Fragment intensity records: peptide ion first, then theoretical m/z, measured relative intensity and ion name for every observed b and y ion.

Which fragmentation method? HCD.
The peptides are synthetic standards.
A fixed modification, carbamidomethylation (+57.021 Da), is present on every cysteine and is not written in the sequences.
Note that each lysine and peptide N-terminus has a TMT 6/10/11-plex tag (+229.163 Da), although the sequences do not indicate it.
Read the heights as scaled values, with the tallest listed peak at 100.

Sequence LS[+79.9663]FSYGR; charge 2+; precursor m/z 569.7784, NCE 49
482.236[17] <y4>,
395.204[22] <y3>,
343.254[42] <b1>,
232.140[28] <y2>,
175.119[100] <y1>

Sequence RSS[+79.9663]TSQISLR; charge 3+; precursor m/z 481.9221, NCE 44
804.457[5] <y7>,
703.410[17] <y6>,
616.378[13] <y5>,
488.319[26] <y4>,
375.235[48] <y3>,
352.208[4] <y6++>,
308.692[3] <y5++>,
288.203[19] <y2>,
237.155[7] <b2++>,
193.639[28] <b1++>,
175.119[100] <y1>

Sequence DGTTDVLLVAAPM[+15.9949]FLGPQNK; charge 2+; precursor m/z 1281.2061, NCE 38
1285.720[16] <b11>,
1276.692[7] <y9>,
1214.683[36] <b10>,
1143.646[37] <b9>,
1044.578[57] <b8>,
1032.604[11] <y7>,
931.493[68] <b7>,
885.536[11] <y6>,
818.409[57] <b6>,
772.451[57] <y5>,
719.341[100] <b5>,
715.430[34] <y4>,
604.314[9] <b4>,
503.266[6] <b3>,
490.319[11] <y2>,
402.219[6] <b2>,
376.276[18] <y1>,
345.197[23] <b1>

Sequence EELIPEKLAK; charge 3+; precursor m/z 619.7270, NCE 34
1143.750[10] <y6>,
940.519[7] <b6>,
749.984[19] <y9++>,
741.453[11] <b9++>,
714.424[47] <b4>,
705.934[14] <b8++>,
685.463[16] <y8++>,
649.392[21] <b7++>,
628.921[19] <y7++>,
601.339[35] <b3>,
572.379[100] <y6++>,
560.397[13] <y3>,
488.255[23] <b2>,
459.331[37] <y4++>,
447.313[14] <y2>,
376.276[12] <y1>,
359.213[15] <b1>

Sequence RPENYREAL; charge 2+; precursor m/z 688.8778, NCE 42
991.484[100] <y8>,
894.432[5] <y7>,
889.473[14] <b5>,
765.389[21] <y6>,
726.410[11] <b4>,
651.346[9] <y5>,
623.331[10] <b8++>,
612.367[17] <b3>,
587.812[12] <b7++>,
523.291[28] <b6++>,
488.283[5] <y4>,
445.240[10] <b5++>,
386.271[56] <b1>,
363.708[6] <b4++>,
203.139[10] <y2>,
132.102[17] <y1>

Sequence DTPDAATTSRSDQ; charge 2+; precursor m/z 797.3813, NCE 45
1249.566[5] <y12>,
1148.518[7] <y11>,
1051.465[3] <y10>,
936.438[28] <y9>,
901.446[6] <b7>,
865.401[5] <y8>,
800.399[23] <b6>,
794.364[4] <y7>,
729.362[32] <b5>,
724.347[4] <b12++>,
693.316[5] <y6>,
658.325[70] <b4>,
623.317[2] <b10++>,
592.269[5] <y5>,
505.237[4] <y4>,
446.245[33] <b2>,
349.135[3] <y3>,
345.197[100] <b1>,
262.103[4] <y2>,
147.076[12] <y1>

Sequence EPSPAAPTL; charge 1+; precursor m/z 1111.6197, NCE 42
782.425[3] <b6>,
711.387[17] <b5>,
640.350[3] <b4>,
569.329[1] <y6>,
543.298[26] <b3>,
456.266[20] <b2>,
401.239[3] <y4>,
359.213[100] <b1>,
330.202[22] <y3>,
233.150[12] <y2>

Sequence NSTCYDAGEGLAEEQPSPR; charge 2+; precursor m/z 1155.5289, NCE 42
1340.644[52] <y13>,
1284.536[23] <b10>,
1269.607[14] <y12>,
1227.515[12] <b9>,
1098.472[16] <b8>,
1083.543[38] <y10>,
1041.451[31] <b7>,
970.414[94] <b6>,
855.387[11] <b5>,
713.358[52] <y6>,
692.323[56] <b4>,
584.315[48] <y5>,
532.293[39] <b3>,
456.257[80] <y4>,
431.245[67] <b2>,
344.213[100] <b1>,
272.172[47] <y2>,
175.119[39] <y1>

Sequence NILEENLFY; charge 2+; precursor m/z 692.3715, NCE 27
1202.662[4] <b8>,
1055.593[75] <b7>,
942.509[100] <b6>,
828.466[25] <b5>,
699.424[33] <b4>,
570.381[22] <b3>,
457.297[6] <b2>,
329.150[29] <y2>,
182.081[6] <y1>

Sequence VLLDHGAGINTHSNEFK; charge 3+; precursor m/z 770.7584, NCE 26
991.518[33] <y16++>,
990.521[17] <y6>,
894.466[33] <b15++>,
878.434[17] <y14++>,
853.462[83] <y5>,
820.921[100] <y13++>,
807.493[17] <b5>,
772.923[17] <b13++>,
766.430[50] <y4>,
752.391[50] <y12++>,
729.407[67] <b12++>,
688.362[17] <y10++>,
670.434[67] <b4>,
660.877[33] <b11++>,
652.387[33] <y3>,
610.353[50] <b10++>,
603.309[17] <y8++>,
553.332[17] <b9++>,
523.344[33] <y2>,
496.790[50] <b8++>,
495.764[50] <y6++>,
376.276[67] <y1>,
329.239[17] <b1>

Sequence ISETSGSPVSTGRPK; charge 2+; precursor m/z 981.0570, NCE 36
1618.860[89] <y14>,
1402.785[32] <y12>,
1301.737[51] <y11>,
1214.705[41] <y10>,
1174.615[21] <b10>,
1157.684[25] <y9>,
1087.583[31] <b9>,
1070.652[71] <y8>,
891.462[54] <b7>,
809.934[26] <y14++>,
804.430[32] <b6>,
793.423[18] <b14++>,
747.409[31] <b5>,
744.896[42] <b13++>,
701.896[19] <y12++>,
660.377[25] <b4>,
559.329[47] <b3>,
473.328[82] <y2>,
430.286[31] <b2>,
376.276[61] <y1>,
343.254[100] <b1>

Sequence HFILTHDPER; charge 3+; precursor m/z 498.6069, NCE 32
1127.584[2] <y9>,
980.516[2] <y8>,
867.432[16] <y7>,
841.513[13] <b5>,
754.348[31] <y6>,
740.466[20] <b4>,
660.351[4] <b9++>,
653.300[29] <y5>,
627.382[46] <b3>,
564.296[1] <y9++>,
547.303[18] <b7++>,
516.241[25] <y4>,
514.298[64] <b2>,
489.790[5] <b6++>,
434.220[7] <y7++>,
421.260[2] <b5++>,
401.214[100] <y3>,
377.678[14] <y6++>,
370.736[6] <b4++>,
367.229[29] <b1>,
327.154[31] <y5++>,
314.194[16] <b3++>,
257.652[12] <b2++>,
184.118[1] <b1++>,
175.119[24] <y1>